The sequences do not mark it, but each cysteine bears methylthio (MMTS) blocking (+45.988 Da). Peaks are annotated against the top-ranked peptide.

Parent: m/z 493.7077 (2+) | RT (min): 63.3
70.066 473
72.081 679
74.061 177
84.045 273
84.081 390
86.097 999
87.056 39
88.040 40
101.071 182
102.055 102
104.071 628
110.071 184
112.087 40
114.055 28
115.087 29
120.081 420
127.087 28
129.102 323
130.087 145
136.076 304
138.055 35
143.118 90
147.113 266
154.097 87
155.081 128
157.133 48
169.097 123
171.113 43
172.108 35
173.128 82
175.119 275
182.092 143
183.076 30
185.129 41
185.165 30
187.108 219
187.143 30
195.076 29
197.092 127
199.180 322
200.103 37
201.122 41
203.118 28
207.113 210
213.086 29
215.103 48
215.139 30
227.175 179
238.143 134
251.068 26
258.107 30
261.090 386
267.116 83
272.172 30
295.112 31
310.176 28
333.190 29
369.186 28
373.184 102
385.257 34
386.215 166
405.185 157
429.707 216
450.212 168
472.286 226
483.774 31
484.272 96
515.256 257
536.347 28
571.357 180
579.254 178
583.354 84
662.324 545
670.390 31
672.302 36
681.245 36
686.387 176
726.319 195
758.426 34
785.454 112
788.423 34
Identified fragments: 175.119 (y1), 450.212 (y3), 579.254 (y4), 726.319 (y5), 114.055 (b1), 261.090 (b2), 386.215 (y3-64), 515.256 (y4-64), 662.324 (y5-64), 197.092 (b2-64), 84.045 (imm. E-18), 101.071 (imm. Q), 102.055 (imm. E), 112.087 (imm. R-17), 120.081 (imm. F)
Proposed sequence: [Acetyl]-AM[Oxidation]FEQM[Oxidation]R (strong)
PTMs: acetylation on the N-terminus, oxidation on M2 and oxidation on M6
Elemental formula: C40H63N11O14S2
Intensity explained: 27%
Backbone bonds with an ion: 5 of 6
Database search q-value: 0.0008
Protein: Eukaryotic translation initiation factor 3 subunit K (EIF3K, Q9UBQ5)
Residues: 2-8
Protein's organism: Homo sapiens
Stretches of unproven order: Q5-M6

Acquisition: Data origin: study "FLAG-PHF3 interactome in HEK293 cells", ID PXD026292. Material from Homo sapiens was analysed. The sample was digested using trypsin. Fragmentation: HCD; instrument: Q Exactive.